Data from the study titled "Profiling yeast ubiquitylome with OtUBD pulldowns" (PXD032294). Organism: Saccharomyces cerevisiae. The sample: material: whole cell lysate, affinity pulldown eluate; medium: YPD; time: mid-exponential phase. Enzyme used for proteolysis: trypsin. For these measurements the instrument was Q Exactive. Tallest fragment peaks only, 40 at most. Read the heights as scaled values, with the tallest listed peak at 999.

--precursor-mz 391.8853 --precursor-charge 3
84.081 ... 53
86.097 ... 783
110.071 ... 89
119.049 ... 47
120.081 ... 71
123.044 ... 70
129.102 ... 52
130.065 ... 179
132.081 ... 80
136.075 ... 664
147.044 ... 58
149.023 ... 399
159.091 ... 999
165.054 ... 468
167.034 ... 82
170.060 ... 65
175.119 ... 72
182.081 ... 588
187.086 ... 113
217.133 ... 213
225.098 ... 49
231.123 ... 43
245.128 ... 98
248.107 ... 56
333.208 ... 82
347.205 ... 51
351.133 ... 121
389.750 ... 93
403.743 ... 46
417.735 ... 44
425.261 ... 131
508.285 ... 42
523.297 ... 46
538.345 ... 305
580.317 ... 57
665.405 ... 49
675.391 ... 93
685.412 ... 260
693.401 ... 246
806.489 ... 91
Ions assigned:
182.081,y1 +Y
523.297,b5
580.317,b6 +G
693.401,b7 +L
347.205,b7^2+
806.489,b8 +I
403.743,b8^2+
675.391,b7-H2O
665.405,a7
225.098,int(HS)
84.081,immonium K-NH3
86.097,immonium L/I
110.071,immonium H
136.075,immonium Y
159.091,immonium W
First choice: GKHSIGLIWY (prob. 99%)
Chemical formula: C57H84N14O13 | Monoisotopic mass: 1172.6342 Da | Precursor error: -0.1 ppm | Explained intensity: 55% | Bond coverage: 5 of 9 | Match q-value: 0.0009 | Termini: one end was not made by the enzyme | Residues the ladder does not order: G1-I5